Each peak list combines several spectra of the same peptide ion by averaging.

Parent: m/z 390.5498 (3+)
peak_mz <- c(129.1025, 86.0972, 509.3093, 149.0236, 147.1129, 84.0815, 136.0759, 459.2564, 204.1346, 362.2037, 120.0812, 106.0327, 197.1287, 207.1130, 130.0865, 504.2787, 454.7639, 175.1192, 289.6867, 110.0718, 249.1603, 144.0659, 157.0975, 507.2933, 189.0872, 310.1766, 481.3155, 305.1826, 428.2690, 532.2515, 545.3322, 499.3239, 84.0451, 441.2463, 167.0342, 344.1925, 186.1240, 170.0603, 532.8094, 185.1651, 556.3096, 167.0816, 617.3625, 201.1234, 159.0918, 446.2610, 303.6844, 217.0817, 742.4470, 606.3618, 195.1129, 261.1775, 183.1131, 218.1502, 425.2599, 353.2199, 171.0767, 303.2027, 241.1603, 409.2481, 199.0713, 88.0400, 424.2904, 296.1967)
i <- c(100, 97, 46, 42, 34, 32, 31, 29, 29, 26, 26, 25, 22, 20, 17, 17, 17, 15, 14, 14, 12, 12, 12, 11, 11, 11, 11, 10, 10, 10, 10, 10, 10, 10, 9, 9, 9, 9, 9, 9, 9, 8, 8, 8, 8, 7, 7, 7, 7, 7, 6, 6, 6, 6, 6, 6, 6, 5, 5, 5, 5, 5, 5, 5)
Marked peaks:
Imm-K-17	84.0815
Imm-L/I	86.0972
a2	129.1025
y1-17	130.0865
y1	147.1129
b2	157.0975
y2-18	186.1240
y2	204.1346
y3	305.1826
y4-18	344.1925
y4	362.2037
y5-18	441.2463
y5	459.2564
y6	556.3096
Assignment: GVLM[Carbamidomethyl]VGPPGTGK
Reliability: 70%
Not ruled out: [Carbamidomethyl]-GVLMVGPPGTGK (30%)
Species: Escherichia coli

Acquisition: In terms of species, the sample is from Escherichia coli. The experiment used HCD for fragmentation.